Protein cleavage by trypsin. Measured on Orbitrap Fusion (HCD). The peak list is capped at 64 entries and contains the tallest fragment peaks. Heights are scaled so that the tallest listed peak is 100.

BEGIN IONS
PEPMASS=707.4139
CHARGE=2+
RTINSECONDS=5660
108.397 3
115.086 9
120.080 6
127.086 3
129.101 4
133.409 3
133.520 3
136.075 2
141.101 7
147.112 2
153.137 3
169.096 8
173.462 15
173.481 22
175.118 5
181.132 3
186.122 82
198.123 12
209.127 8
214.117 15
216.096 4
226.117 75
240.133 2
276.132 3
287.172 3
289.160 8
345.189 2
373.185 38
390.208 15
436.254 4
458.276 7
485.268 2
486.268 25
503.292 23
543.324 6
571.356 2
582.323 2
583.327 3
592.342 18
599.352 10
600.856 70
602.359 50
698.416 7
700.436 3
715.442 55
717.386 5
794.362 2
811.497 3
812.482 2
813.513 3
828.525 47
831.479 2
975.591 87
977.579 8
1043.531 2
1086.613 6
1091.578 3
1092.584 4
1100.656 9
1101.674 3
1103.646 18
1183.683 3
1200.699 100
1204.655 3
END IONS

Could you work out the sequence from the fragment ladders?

Converting the precursor at m/z 707.4139 (2+) to neutral mass gives 1412.813 Da.

y-ion series, C-terminus onward, starting at 19.018 (water plus a proton):
y1 175.118: +156.100 = R
y(n) 289.160: +114.042 = perhaps N, or G + G
y(n) 390.208: +101.048 = T
y(n) 503.292: +113.084 = L/I
y(n) 602.359: +99.067 = V
y(n) 715.442: +113.083 = L/I
y(n) 828.525: +113.083 = L/I
y(n) 975.591: +147.066 = F
y(n) 1103.646: +128.055 = Q
y(n) 1200.699: +97.053 = P
Between the last y ion and the whole peptide (MH+): 213.12 = a gap that could be G + R, or N + V

Combined: [213.12]PQFLLVLT[114.042]R. These steps give only the mass of each gap. L stands for leucine or isoleucine, which have the same mass.

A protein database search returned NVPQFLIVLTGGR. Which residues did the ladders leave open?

- NV: calculated 213.111, observed 213.12
- GG: calculated 114.043, observed 114.042
Its calculated mass is 1412.814 Da, and the precursor gives 1412.813.

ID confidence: 99%
Interpreted peaks: 120.080 [F immonium]; 175.118 [y1]; 186.122 [a2]; 198.123 [internal PQ-CO]; 214.117 [b2]; 216.096 [internal TGG]; 226.117 [internal PQ]; 276.132 [internal QF]; 289.160 [y3]; 373.185 [y4-NH3]; 390.208 [y4]; 486.268 [y5-NH3]; 503.292 [y5]; 543.324 [y10-H2O 2+]; 592.342 [y11-NH3 2+]; 599.352 [internal PQFLI]; 600.856 [y11 2+]; 602.359 [y6]; 698.416 [internal PQFLIV]; 715.442 [y7]; 811.497 [y8-NH3]; 828.525 [y8]; 975.591 [y9]; 1103.646 [y10]; 1183.683 [y11-NH3]; 1200.699 [y11]